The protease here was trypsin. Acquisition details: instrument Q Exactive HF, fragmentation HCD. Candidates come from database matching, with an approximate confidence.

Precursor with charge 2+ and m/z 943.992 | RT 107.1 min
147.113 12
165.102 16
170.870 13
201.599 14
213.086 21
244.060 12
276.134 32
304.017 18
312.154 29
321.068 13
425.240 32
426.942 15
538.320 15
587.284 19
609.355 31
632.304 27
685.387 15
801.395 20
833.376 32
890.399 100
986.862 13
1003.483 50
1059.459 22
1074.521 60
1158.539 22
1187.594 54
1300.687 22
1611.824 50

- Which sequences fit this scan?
  1. FQPDVIIALGGGSPMDAAK | secure, 99%

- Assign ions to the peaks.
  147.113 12 y1
165.102 16 ?
170.870 13 ?
201.599 14 ?
213.086 21 int. PD
244.060 12 ?
276.134 32 b2
304.017 18 ?
312.154 29 int. PDV
321.068 13 ?
425.240 32 int. PDVI
426.942 15 ?
538.320 15 int. PDVII
587.284 19 b5
609.355 31 int. PDVIIA
632.304 27 y6
685.387 15 ?
801.395 20 ?
833.376 32 y9
890.399 100 y10
986.862 13 ?
1003.483 50 y11
1059.459 22 ?
1074.521 60 y12
1158.539 22 ?
1187.594 54 y13
1300.687 22 y14
1611.824 50 y17

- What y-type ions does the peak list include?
  y1, y6, y9, y10, y11, y12, y13, y14 and y17.

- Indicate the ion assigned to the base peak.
  mz=890.399; ion=y10; description=the last 10 residues (GGGSPMDAAK), charge 1+

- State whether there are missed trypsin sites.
  Missed cleavages: none.

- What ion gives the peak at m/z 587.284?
  m/z 587.284 is labelled b5, which refers to the first 5 residues (FQPDV), charge 1+.